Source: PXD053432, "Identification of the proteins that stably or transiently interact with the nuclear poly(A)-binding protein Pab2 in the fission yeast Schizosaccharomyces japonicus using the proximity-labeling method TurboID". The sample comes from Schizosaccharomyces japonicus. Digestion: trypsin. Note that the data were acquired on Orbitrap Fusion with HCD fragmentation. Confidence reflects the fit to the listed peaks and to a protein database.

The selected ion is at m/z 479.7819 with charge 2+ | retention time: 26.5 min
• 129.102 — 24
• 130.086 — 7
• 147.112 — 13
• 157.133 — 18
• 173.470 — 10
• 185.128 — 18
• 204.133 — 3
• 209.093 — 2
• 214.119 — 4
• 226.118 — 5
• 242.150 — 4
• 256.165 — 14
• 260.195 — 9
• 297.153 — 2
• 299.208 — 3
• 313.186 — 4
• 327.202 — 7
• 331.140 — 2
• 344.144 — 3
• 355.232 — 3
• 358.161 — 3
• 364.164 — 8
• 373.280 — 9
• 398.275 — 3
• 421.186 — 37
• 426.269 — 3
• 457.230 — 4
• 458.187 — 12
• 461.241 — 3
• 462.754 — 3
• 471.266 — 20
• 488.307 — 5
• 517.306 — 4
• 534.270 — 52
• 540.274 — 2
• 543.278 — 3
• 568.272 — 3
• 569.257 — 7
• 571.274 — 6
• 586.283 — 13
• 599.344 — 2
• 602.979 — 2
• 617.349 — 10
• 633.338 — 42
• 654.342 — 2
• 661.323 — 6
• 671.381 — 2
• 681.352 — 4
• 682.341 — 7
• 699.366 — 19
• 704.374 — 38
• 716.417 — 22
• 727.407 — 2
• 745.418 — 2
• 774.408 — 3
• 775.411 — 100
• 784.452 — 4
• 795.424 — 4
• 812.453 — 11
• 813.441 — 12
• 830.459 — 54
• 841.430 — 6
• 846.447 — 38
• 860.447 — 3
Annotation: 147.11 -> y1 +K, 260.20 -> y2 +L, 373.28 -> y3 +I, 488.31 -> y4 +D, 617.35 -> y5 +E, 716.42 -> y6 +V, 830.46 -> y7 +N, 586.28 -> b5, 699.37 -> b6 +I, 812.45 -> b7 +L, 129.10 -> y1-H2O, 130.09 -> y1-NH3, 599.34 -> y5-H2O, 813.44 -> y7-NH3, 226.12 -> b2-NH3, 568.27 -> b5-H2O, 569.26 -> b5-NH3, 681.35 -> b6-H2O, 682.34 -> b6-NH3, 795.42 -> b7-NH3, 784.45 -> a7, 471.27 -> prec-NH3(2+), 344.14 -> internal VED, 358.16 -> internal EDI, 457.23 -> internal VEDI, 458.19 -> internal NVED
First choice: KNVEDILK
Estimated confidence: 99%
Modifications: none
Theoretical neutral mass: 957.5495 Da
Explained intensity: 38%
Cleavages seen: 7 of 7
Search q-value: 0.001
Precursor neutral mass: 957.549 Da
Order not shown by the fragments: none
Likely interfering peptide: LAAAVLGC[+57.0215]GK (2+), giving 185.13 -> b2, 204.13 -> y2, 256.17 -> b3, 327.20 -> b4, 364.16 -> y3, 421.19 -> y4, 426.27 -> b5, 534.27 -> y5, 633.34 -> y6, 704.37 -> y7, 775.41 -> y8, 846.45 -> y9